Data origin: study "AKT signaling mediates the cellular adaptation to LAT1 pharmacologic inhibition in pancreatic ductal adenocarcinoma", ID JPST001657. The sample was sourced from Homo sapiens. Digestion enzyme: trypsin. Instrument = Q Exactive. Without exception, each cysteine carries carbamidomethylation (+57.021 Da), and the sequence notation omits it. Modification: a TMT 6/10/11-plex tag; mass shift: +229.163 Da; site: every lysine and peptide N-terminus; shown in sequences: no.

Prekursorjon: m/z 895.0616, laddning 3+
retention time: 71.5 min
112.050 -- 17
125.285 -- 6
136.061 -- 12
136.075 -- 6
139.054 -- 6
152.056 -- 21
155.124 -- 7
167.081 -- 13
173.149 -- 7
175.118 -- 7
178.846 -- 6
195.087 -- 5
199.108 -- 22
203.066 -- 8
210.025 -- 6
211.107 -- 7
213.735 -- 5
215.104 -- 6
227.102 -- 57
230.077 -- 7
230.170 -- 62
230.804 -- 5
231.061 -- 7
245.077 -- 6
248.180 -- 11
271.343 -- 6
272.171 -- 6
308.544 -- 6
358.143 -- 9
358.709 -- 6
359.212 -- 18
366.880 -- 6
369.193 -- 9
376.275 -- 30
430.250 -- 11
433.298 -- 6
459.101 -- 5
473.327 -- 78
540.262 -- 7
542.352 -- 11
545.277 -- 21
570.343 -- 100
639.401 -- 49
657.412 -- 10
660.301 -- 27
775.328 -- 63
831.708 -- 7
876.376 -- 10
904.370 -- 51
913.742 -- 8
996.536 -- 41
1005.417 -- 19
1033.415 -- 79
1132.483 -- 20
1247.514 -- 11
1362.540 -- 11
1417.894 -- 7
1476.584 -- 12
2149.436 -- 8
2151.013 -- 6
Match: EADDDEEVDDNIPEMPS[+79.9663]PK
Estimated probability: 99%
Chemical formula: C103[13C]8H174N23[15N]2O47PS; Theoretical neutral mass: 2682.1661 Da; Precursor error: -1.2 ppm; Bond coverage: 14 of 18; Residues the ladder does not order: I12-M15, P16-S17
Annotated peaks: 1033.415: b7 | 473.327: y2 | 775.328: b5 | 230.170: intact tag | 227.102: int PE | 904.370: b6 | 639.401: y4-H3PO4 | 996.536: y7-H3PO4 | 376.275: y1 | 660.301: b4 | 199.108: int PE-CO | 545.277: b3 | 1132.483: b8 | 1005.417: a7 | 359.212: b1 | 1476.584: b11 | 1362.540: b10 | 430.250: b2 | 542.352: y3-H3PO4 | 1247.514: b9 | 876.376: a6 | 369.193: y4²⁺ | 358.143: int PEM | 203.066: int DD-CO | 231.061: int DD | 230.077: int DN | 215.104: int VD | 245.077: int DE